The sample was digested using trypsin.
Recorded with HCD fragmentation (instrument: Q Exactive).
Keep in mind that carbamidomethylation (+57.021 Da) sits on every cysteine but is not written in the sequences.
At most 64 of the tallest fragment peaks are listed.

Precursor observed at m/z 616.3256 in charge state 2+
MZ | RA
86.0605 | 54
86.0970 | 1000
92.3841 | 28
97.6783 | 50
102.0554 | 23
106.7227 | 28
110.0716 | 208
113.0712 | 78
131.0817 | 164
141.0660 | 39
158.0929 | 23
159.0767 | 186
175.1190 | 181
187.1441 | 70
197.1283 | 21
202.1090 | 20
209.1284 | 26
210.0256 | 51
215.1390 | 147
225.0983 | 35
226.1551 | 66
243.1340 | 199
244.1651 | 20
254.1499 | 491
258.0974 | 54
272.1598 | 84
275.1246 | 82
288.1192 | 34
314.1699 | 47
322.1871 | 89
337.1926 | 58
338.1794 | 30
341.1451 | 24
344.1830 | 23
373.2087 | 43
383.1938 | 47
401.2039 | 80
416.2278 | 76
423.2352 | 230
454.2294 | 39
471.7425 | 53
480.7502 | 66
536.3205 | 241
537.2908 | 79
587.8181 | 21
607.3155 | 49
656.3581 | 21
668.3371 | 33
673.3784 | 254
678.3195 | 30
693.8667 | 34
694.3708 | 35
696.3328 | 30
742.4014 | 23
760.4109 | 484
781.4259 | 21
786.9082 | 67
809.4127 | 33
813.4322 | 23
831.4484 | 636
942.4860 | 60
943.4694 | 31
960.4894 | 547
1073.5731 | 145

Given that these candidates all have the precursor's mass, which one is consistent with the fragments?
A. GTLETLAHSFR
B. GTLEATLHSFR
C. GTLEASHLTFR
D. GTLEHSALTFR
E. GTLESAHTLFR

Best fit: C
Matched fragment ions of the b and y series: 12 for A, 13 for B, 19 for C, 16 for D and 16 for E.

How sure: almost certain, 99%
Peak annotations:
| m/z | ion |
|---|---|
| 175.1190 | y1 |
| 322.1871 | y2 |
| 423.2352 | y3 |
| 536.3205 | y4 |
| 673.3784 | y5 |
| 337.1926 | y5++ |
| 760.4109 | y6 |
| 831.4484 | y7 |
| 416.2278 | y7++ |
| 960.4894 | y8 |
| 480.7502 | y8++ |
| 1073.5731 | y9 |
| 537.2908 | y9++ |
| 587.8181 | y10++ |
| 159.0767 | b2 |
| 272.1598 | b3 |
| 401.2039 | b4 |
| 696.3328 | b7 |
| 809.4127 | b8 |
| 158.0929 | y1-NH3 |
| 656.3581 | y5-NH3 |
| 742.4014 | y6-H2O |
| 813.4322 | y7-H2O |
| 942.4860 | y8-H2O |
| 943.4694 | y8-NH3 |
| 471.7425 | y8-H2O++ |
| 141.0660 | b2-H2O |
| 254.1499 | b3-H2O |
| 383.1938 | b4-H2O |
| 454.2294 | b5-H2O |
| 678.3195 | b7-H2O |
| 131.0817 | a2 |
| 244.1651 | a3 |
| 373.2087 | a4 |
| 668.3371 | a7 |
| 781.4259 | a8 |
| 607.3155 | p-H2O++ |
| 187.1441 | int TL-CO |
| 197.1283 | int TL-H2O |
| 215.1390 | int TL |
| 225.0983 | int SH |
| 243.1340 | int LE |
| 288.1192 | int EAS |
| 314.1699 | int LEA |
| 338.1794 | int SHL |
| 344.1830 | int TLE |
| 86.0970 | imm(L/I) |
| 102.0554 | imm(E) |
| 110.0716 | imm(H) |